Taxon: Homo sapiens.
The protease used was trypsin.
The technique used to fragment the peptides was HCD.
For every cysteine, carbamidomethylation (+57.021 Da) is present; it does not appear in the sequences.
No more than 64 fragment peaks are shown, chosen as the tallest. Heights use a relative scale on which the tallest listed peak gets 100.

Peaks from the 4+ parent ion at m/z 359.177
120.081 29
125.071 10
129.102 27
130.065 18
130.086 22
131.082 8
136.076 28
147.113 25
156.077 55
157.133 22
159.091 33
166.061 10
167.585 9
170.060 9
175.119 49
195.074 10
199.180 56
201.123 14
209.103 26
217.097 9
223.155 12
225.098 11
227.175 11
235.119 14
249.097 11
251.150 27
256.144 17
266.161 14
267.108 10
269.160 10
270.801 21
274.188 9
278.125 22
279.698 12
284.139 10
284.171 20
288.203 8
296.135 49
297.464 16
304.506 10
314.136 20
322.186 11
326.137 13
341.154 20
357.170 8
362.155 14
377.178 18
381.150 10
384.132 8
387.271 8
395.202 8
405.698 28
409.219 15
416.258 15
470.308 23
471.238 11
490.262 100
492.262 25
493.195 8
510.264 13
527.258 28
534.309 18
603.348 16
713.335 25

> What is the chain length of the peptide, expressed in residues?
Number of residues: 12.

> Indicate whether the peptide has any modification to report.
No, none.

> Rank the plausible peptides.
#1 SAHLTNPWNEHK [99%]

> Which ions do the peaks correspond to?
147.113 -> y1+ +K | 284.171 -> y2+ +H | 527.258 -> y4+ +NE | 713.335 -> y5+ +W | 357.170 -> y5++ | 405.698 -> y6++ +P | 270.801 -> y6+++ | 296.135 -> b3+ +SAH | 409.219 -> b4+ +L | 510.264 -> b5+ +T | 129.102 -> y1-H2O+ | 130.086 -> y1-NH3+ | 266.161 -> y2-H2O+ | 395.202 -> y3-H2O+ | 278.125 -> b3-H2O+ | 131.082 -> a2+ | 322.186 -> int AHL | 381.150 -> int NEH | 159.091 -> imm(W)

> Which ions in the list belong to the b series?
b3, b4 and b5.

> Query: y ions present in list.
y1, y2, y4, y5 and y6.

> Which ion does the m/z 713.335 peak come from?
m/z 713.335 is identified as y5+, representing the last 5 residues (WNEHK), charge 1+.

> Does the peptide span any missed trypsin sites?
Zero missed sites.